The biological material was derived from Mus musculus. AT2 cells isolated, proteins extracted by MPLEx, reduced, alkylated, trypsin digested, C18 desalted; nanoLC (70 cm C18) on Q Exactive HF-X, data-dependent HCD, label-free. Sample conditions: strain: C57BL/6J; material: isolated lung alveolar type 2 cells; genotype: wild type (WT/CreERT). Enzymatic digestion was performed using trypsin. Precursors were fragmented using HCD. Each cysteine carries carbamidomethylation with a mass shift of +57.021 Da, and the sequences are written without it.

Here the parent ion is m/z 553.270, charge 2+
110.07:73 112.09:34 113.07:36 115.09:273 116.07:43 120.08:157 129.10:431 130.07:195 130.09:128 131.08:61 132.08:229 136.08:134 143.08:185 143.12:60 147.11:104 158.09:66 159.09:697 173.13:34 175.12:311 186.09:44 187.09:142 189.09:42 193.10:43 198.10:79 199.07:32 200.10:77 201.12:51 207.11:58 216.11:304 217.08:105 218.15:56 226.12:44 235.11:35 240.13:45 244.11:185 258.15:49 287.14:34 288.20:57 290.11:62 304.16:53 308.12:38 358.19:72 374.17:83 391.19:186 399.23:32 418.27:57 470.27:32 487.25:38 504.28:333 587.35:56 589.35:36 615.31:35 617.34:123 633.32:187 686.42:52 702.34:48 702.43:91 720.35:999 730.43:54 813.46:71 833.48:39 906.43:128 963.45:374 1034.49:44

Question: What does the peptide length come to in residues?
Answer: The peptide is 10 residues long.

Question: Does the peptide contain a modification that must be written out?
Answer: No modification to report.

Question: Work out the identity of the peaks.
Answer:
y6	720.35
immonium W	159.09
y8	963.45
y4	504.28
y1	175.12
internal GW-CO	216.11
a2	115.09
y5	633.32
y3	391.19
internal GW	244.11
b2	143.08
y7	906.43
internal SE	217.08
y3-NH3	374.17
b3	200.10
y1-NH3	158.09
y2	304.16
internal LS	201.12
y6-H2O	702.34
y9	1034.49
internal SE-CO	189.09
y4-NH3	487.25
y5-H2O	615.31
internal LS-CO	173.13
y2-NH3	287.14
immonium R-NH3	112.09
internal SE-H2O	199.07

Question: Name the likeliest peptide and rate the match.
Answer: AAGWSELSER (confidence 99%)

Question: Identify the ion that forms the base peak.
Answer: m/z 720.35 is y6: the last 6 residues (SELSER), charge 1+.